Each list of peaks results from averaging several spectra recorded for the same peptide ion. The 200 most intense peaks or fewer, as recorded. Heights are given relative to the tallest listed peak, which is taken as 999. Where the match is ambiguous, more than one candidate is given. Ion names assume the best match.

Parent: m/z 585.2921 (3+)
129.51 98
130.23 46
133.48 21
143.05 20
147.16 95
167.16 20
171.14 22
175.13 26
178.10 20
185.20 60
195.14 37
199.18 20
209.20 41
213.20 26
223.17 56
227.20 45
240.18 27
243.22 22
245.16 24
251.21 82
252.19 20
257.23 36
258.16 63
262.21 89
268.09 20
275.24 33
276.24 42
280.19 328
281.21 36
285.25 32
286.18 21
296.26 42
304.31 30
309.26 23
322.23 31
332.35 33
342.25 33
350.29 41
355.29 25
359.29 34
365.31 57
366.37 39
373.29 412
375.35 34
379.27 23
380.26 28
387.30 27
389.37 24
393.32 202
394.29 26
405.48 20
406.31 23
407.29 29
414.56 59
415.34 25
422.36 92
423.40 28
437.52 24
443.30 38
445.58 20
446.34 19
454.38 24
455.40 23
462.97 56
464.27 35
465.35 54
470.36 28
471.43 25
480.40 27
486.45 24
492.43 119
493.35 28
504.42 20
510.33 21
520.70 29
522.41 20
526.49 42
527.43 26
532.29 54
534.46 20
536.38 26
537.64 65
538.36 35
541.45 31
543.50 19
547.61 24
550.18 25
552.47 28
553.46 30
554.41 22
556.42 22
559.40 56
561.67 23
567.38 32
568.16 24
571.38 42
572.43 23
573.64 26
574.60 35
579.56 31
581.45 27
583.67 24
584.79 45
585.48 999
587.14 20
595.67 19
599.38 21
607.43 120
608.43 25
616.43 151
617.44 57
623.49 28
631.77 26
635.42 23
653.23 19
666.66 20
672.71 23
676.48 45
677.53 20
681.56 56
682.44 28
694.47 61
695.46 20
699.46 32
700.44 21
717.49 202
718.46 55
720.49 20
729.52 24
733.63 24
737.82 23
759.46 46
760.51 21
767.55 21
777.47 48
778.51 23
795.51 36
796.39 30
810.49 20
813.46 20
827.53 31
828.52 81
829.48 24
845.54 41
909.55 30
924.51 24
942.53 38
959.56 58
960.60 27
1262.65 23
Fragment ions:
m/z 147.16: y1
m/z 275.24: y2
m/z 422.36: y3
m/z 559.40: y4
m/z 616.43: y5
m/z 717.49: y6
m/z 359.29: y6^2+
m/z 845.54: y7
m/z 959.56: y8
m/z 574.60: y10^2+
m/z 1262.65: y11
m/z 681.56: y12^2+
m/z 538.36: y14^3+
m/z 280.19: b3
m/z 393.32: b4
m/z 492.43: b5
m/z 607.43: b6
m/z 694.47: b7
m/z 795.51: b8
m/z 909.55: b9
m/z 130.23: y1-NH3
m/z 257.23: y2-H2O
m/z 699.46: y6-H2O
m/z 827.53: y7-H2O
m/z 828.52: y7-NH3
m/z 942.53: y8-NH3
m/z 262.21: b3-H2O
m/z 375.35: b4-H2O
m/z 676.48: b7-H2O
m/z 777.47: b8-H2O
m/z 365.31: a4
m/z 394.29: b4 M+1
m/z 493.35: b5 M+1
m/z 608.43: b6 M+1
m/z 617.44: y5 M+1
m/z 677.53: b7-H2O M+1
m/z 695.46: b7 M+1
m/z 718.46: y6 M+1
m/z 778.51: b8-H2O M+1
m/z 829.48: y7-NH3 M+1
m/z 960.60: y8 M+1
Peptide call: AAHLVDSTNQTGHFQK
P(correct): 99%
Competing matches: nothing close
Modified residues: none; Chemical formula: C75H116N24O25; Bonds covered: 14 of 15; Order taken from the database: none

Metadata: The sample derives from Zea mays. Precursor fragmentation: HCD. Expect fragment mass errors of up to 0.5 m/z.